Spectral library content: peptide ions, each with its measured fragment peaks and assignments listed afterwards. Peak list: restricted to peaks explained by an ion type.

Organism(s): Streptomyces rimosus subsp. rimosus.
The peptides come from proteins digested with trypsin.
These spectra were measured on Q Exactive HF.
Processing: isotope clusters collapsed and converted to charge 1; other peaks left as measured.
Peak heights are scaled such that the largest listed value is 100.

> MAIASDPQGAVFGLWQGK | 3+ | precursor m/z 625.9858
129.103	24	y1-H2O
130.086	8	y1-NH3
143.118	13	internal AV-CO
147.113	19	y1
157.134	14	internal AI-CO
159.092	36	imm W
171.113	15	internal AV
175.090	32	a2
185.129	18	internal AI
203.085	48	b2
204.134	17	y2
226.119	29	internal PQ
283.141	10	internal PQG
314.183	14	y3-H2O
315.166	14	y3-NH3
316.171	26	b3
332.193	29	y3
354.177	11	internal PQGA
387.204	16	b4
518.273	46	y4
571.259	8	b6-H2O
589.266	29	b6
631.357	12	y5
644.342	7	y12++
688.379	74	y6
814.380	12	b8
835.449	100	y7
871.400	41	b9
934.518	25	y8
942.441	14	b10
1062.574	29	y10
Posterior probability: 99%

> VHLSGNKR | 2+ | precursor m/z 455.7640
72.082	5	imm V
84.081	5	imm K-NH3
110.072	40	imm H
175.120	24	y1
209.140	21	a2
223.156	13	internal HL-CO
237.135	69	b2
251.151	14	internal HL
303.215	2	y2
350.218	10	b3
474.277	5	y4
561.312	52	y5
657.372	6	y6-NH3
674.396	100	y6
793.441	6	y7-H2O
811.454	73	y7
Posterior probability: 99%

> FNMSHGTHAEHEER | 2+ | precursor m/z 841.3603
120.081	21	imm F
175.119	24	y1
195.088	4	internal HG
225.100	3	internal SH
245.093	7	b2-NH3
262.120	50	b2
304.163	33	y2
393.160	8	b3
433.207	11	y3
533.238	4	y9++
570.266	29	y4
589.258	14	a5
592.765	13	y10-H2O++
599.245	7	b5-H2O
617.254	11	b5
674.271	5	b6
699.312	12	y5
710.809	19	y12++
757.317	5	b7-H2O
759.316	6	y13-NH3++
767.834	8	y13++
770.344	26	y6
775.325	9	b7
832.355	30	precursor-H2O++
907.401	42	y7
912.378	9	b8
1008.455	34	y8
1048.453	9	y9-NH3
1065.472	100	y9
1112.458	11	b10
1202.533	89	y10
1289.575	56	y11
1378.564	8	b12
1420.590	5	y12
Posterior probability: 99%

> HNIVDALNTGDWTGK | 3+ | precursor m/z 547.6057
129.103	41	y1-H2O
130.087	22	y1-NH3
147.113	31	y1
159.091	38	imm W
204.135	24	y2
252.110	41	b2
305.184	30	y3
347.186	14	b3-H2O
365.193	39	b3
464.263	14	b4
491.264	33	y4
579.290	78	b5
606.291	13	y5
622.331	16	a6
650.326	100	b6
663.313	41	y6
763.410	15	b7
764.357	32	y7
860.396	15	y8-H2O
861.377	24	y8-NH3
Posterior probability: 99%